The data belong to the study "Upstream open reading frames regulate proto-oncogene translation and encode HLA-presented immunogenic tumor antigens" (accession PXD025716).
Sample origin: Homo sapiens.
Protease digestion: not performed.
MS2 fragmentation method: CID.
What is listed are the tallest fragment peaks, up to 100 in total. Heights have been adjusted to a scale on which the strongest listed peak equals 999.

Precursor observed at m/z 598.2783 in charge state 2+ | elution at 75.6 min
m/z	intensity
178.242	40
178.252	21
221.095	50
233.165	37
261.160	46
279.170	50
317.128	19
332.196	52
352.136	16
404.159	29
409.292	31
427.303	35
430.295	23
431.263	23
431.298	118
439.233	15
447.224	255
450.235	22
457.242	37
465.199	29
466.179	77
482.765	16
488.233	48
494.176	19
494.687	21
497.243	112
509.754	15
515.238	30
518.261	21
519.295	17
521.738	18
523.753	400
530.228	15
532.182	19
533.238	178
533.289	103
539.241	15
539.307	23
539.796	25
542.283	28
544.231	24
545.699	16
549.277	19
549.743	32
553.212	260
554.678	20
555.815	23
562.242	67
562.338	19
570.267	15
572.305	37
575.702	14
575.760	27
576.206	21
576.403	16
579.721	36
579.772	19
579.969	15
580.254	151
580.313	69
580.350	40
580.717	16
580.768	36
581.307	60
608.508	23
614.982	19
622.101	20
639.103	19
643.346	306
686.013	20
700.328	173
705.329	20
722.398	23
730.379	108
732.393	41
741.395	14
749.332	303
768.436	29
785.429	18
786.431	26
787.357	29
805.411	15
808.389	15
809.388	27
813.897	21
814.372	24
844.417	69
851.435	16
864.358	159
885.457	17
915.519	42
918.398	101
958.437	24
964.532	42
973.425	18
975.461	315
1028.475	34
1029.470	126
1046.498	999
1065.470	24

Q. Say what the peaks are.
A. 221.095 y2 +AM | 352.136 y3 +M | 466.179 y4 +N | 553.212 y5 +S | 749.332 y7 +PV | 864.358 y8 +D | 261.160 b2 +FL | 332.196 b3 +A | 447.224 b4 +D | 643.346 b6 +PV | 730.379 b7 +S | 844.417 b8 +N | 975.461 b9 +M | 1046.498 b10 +A | 958.437 b9-NH3 | 1029.470 b10-NH3 | 233.165 a2 | 317.128 internal-NMA | 404.159 internal-SNMA

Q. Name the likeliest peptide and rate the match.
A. FLADPVSNMAM
Conf.: confident

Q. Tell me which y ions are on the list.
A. y2, y3, y4, y5, y7 and y8.

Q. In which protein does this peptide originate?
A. Protein YIF1B (YIF1B, Q5BJH7), residues 72 to 82.

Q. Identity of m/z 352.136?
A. m/z 352.136 is due to y3, that is, the last 3 residues (MAM), charge 1+.

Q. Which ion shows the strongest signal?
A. The annotation at m/z 1046.498 is b10, which stands for the first 10 residues (FLADPVSNMA), charge 1+.